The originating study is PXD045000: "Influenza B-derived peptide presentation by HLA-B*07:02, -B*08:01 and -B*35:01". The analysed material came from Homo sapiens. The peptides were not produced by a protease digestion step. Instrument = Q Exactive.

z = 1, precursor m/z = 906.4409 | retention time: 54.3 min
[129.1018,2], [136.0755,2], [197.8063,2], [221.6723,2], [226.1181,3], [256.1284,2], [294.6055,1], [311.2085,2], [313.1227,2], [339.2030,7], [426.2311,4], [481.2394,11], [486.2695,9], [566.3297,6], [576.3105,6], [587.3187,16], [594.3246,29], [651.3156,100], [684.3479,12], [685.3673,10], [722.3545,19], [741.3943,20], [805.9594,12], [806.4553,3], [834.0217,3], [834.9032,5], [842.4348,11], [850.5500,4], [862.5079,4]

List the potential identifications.
SPAPGALFM[Oxidation] - secure

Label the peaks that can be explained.
651.3156 (y6) | 594.3246 (b7) | 741.3943 (b8) | 722.3545 (y7) | 587.3187 (y6-CH4SO) | 842.4348 (precursor-CH4SO) | 481.2394 (b6) | 486.2695 (internal-PGALF) | 339.2030 (internal-PGAL) | 576.3105 (b7-H2O) | 566.3297 (a7) | 226.1181 (internal-APG) | 313.1227 (y2) | 256.1284 (b3)

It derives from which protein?
E3 ubiquitin-protein ligase MYCBP2 (MYCBP2, O75592), residues 31 to 39.

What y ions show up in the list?
y2, y6 and y7.

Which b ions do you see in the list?
b3, b6, b7 and b8.

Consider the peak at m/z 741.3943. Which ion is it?
The ion b8 accounts for m/z 741.3943: the first 8 residues (SPAPGALF), charge 1+.